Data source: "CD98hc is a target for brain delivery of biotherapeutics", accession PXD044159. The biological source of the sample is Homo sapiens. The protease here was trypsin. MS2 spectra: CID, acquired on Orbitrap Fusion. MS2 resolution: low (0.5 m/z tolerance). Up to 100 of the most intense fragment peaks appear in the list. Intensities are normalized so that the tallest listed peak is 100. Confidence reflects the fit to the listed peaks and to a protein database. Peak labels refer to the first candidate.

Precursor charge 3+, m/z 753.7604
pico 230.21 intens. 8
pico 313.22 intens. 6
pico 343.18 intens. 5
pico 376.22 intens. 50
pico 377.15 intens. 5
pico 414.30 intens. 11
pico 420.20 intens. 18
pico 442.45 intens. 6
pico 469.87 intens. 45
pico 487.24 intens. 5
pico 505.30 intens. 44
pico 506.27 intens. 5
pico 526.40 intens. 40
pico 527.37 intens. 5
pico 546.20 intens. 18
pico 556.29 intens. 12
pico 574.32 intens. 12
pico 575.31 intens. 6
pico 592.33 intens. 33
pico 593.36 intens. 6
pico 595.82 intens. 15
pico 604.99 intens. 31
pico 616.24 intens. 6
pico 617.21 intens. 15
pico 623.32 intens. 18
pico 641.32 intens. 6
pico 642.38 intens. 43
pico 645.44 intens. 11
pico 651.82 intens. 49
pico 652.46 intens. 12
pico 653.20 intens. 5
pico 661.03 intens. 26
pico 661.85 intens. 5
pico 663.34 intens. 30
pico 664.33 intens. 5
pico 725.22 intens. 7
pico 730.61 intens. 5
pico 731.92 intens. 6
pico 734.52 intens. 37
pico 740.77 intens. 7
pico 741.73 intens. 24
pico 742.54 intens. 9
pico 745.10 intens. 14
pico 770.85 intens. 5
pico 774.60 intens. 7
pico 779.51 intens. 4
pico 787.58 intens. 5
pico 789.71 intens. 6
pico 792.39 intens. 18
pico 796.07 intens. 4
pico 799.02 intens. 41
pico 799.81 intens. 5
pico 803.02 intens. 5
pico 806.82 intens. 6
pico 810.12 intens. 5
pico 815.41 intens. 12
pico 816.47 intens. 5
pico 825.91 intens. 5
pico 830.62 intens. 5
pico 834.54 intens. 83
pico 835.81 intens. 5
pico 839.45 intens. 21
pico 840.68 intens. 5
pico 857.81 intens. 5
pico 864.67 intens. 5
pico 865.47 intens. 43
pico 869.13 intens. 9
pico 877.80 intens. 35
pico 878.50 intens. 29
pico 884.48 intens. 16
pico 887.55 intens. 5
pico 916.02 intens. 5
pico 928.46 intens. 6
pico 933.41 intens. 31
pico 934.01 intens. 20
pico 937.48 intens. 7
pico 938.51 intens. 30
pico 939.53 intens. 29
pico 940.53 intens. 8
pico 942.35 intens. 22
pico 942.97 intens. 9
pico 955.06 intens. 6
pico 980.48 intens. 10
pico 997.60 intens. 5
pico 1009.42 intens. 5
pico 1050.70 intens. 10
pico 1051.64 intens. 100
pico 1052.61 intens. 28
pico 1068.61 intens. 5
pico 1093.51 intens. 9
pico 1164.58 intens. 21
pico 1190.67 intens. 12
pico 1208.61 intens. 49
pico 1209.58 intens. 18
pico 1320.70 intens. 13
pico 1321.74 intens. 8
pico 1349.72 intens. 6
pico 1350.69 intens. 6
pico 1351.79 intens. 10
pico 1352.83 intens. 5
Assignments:
* 376.22 = y1
* 377.15 = y1 M+1
* 414.30 = a2
* 420.20 = b6++
* 442.45 = b2
* 487.24 = y2-H2O
* 505.30 = y2
* 506.27 = y2 M+1
* 526.40 = b8++
* 556.29 = y8++ or b3
* 574.32 = y3-H2O
* 592.33 = y3
* 593.36 = y3 M+1
* 595.82 = y9-H2O++
* 604.99 = y9++
* 645.44 = y4-H2O
* 651.82 = b11-H2O++
* 661.03 = b11++
* 663.34 = y4
* 664.33 = y4 M+1
* 734.52 = b12++
* 792.39 = y5
* 799.02 = b13++
* 834.54 = b14++
* 839.45 = b6
* 869.13 = b15-H2O++
* 877.80 = b15++
* 933.41 = b16-H2O++
* 938.51 = b7
* 942.35 = b16++
* 1051.64 = b8
* 1052.61 = b8 M+1
* 1093.51 = y8-H2O
* 1208.61 = y9
* 1209.58 = y9 M+1
* 1320.70 = b11
Best match: (+229.16)-VLNPGEVLPTAFEASEK(+229.16) [99%]
Modifications: a TMT 6/10/11-plex tag on the N-terminus and a TMT 6/10/11-plex tag on K17
Error: +1.3 ppm
Explained intensity: 59%
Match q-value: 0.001
Species: Homo sapiens
Peptide ends: one end was not made by the enzyme
Stretches of unproven order: V1-L2, N3-E6, P9-A11